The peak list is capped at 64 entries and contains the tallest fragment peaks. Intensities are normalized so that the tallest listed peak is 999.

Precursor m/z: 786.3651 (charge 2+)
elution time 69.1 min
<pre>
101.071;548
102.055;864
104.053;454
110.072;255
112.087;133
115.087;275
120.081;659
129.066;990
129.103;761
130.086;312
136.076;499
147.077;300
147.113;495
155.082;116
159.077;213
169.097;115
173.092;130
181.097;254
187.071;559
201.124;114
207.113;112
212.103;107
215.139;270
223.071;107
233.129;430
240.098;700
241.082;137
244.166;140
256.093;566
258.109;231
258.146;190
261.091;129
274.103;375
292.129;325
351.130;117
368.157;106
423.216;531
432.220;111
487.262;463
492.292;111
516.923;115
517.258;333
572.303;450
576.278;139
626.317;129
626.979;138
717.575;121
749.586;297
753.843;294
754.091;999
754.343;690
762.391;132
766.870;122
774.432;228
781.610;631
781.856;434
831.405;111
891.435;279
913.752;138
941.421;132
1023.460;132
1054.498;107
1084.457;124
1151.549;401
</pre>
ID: DASFPYEAVERC[Carbamidomethyl]K
Match confidence: 0.99
Precursor error: +4.5 ppm
Share of listed intensity explained: 33%
Bond coverage: 7 of 12
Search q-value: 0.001
Source protein: A-kinase anchor protein 1, mitochondrial (Akap1, O08715)
Position in protein: 149-161
Matched peaks:
<pre>
101.071;548 [unknown]
102.055;864 [immonium E]
104.053;454 [unknown]
110.072;255 [unknown]
112.087;133 [immonium R-NH3]
115.087;275 [unknown]
120.081;659 [immonium F]
129.066;990 [unknown]
129.103;761 [y(1)-H2O]
130.086;312 [y(1)-NH3]
136.076;499 [immonium Y]
147.077;300 [unknown]
147.113;495 [y(1)]
155.082;116 [unknown]
159.077;213 [a(2)]
169.097;115 [unknown]
173.092;130 [unknown]
181.097;254 [unknown]
187.071;559 [b(2)]
201.124;114 [unknown]
207.113;112 [unknown]
212.103;107 [unknown]
215.139;270 [unknown]
223.071;107 [unknown]
233.129;430 [unknown]
240.098;700 [unknown]
241.082;137 [unknown]
244.166;140 [unknown]
256.093;566 [b(3)-H2O]
258.109;231 [unknown]
258.146;190 [unknown]
261.091;129 [unknown]
274.103;375 [b(3)]
292.129;325 [unknown]
351.130;117 [unknown]
368.157;106 [unknown]
423.216;531 [unknown]
432.220;111 [unknown]
487.262;463 [unknown]
492.292;111 [unknown]
516.923;115 [unknown]
517.258;333 [unknown]
572.303;450 [unknown]
576.278;139 [y(9)++]
626.317;129 [unknown]
626.979;138 [unknown]
717.575;121 [unknown]
749.586;297 [unknown]
753.843;294 [unknown]
754.091;999 [unknown]
754.343;690 [unknown]
762.391;132 [y(6)]
766.870;122 [unknown]
774.432;228 [unknown]
781.610;631 [unknown]
781.856;434 [unknown]
831.405;111 [unknown]
891.435;279 [y(7)]
913.752;138 [unknown]
941.421;132 [unknown]
1023.460;132 [unknown]
1054.498;107 [y(8)]
1084.457;124 [unknown]
1151.549;401 [y(9)]
</pre>

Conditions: Origin (species): Mus musculus. Conditions of this sample: fraction: SAX fraction pH 11. The digesting enzyme was trypsin. The method of fragmentation was HCD.